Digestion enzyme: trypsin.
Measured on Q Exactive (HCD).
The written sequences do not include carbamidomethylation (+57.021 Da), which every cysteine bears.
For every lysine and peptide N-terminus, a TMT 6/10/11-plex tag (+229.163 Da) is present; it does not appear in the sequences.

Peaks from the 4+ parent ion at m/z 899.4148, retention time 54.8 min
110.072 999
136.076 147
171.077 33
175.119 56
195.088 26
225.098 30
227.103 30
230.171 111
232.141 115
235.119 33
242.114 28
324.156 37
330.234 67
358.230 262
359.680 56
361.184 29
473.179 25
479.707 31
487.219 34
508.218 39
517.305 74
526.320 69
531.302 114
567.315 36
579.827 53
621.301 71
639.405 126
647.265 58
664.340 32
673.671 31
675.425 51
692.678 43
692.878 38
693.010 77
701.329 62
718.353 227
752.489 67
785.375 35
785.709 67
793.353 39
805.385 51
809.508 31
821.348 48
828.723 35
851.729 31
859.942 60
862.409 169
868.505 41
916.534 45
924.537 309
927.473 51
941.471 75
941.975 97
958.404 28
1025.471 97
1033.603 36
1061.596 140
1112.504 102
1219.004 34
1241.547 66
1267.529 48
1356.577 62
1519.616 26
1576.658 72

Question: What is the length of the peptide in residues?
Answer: Its length is 31 residues.

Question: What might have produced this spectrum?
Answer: QPALLGDHPPEYGGGYHGYDESYGSPPYEGR - very strong, 99%

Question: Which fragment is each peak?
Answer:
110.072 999 H immonium
136.076 147 Y immonium
171.077 33 ?
175.119 56 y1
195.088 26 internal-HG
225.098 30 ?
227.103 30 internal-PE
230.171 111 whole tag
232.141 115 y2
235.119 33 internal-HP
242.114 28 internal-GSP
324.156 37 internal-PPE
330.234 67 a1
358.230 262 b1
359.680 56 y6^2+
361.184 29 y3
473.179 25 internal-HGYD
479.707 31 ?
487.219 34 internal-PPEY
508.218 39 ?
517.305 74 ?
526.320 69 b3
531.302 114 b8^2+
567.315 36 internal-PALLGD
579.827 53 b9^2+
621.301 71 y5
639.405 126 b4
647.265 58 ?
664.340 32 ?
673.671 31 b17^3+
675.425 51 ?
692.678 43 b18^3+
692.878 38 b11^2+
693.010 77 b18^3+ isotope
701.329 62 y6-NH3
718.353 227 y6
752.489 67 b5
785.375 35 b20^3+
785.709 67 b20^3+ isotope
793.353 39 ?
805.385 51 y7
809.508 31 b6
821.348 48 ?
828.723 35 ?
851.729 31 ?
859.942 60 b15^2+
862.409 169 y8
868.505 41 ?
916.534 45 ?
924.537 309 b7
927.473 51 ?
941.471 75 b16^2+
941.975 97 b16^2+ isotope
958.404 28 y17-H2O^2+
1025.471 97 y9
1033.603 36 a8
1061.596 140 b8
1112.504 102 y10
1219.004 34 y22^2+
1241.547 66 y11
1267.529 48 y23^2+
1356.577 62 y12
1519.616 26 ?
1576.658 72 y14

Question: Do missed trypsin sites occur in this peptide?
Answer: None present.

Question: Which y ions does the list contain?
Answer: y1, y2, y3, y5, y6, y7, y8, y9, y10, y11, y12, y14, y22 and y23.

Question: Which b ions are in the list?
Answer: b1, b3, b4, b5, b6, b7, b8, b9, b11, b15, b16, b17, b18 and b20.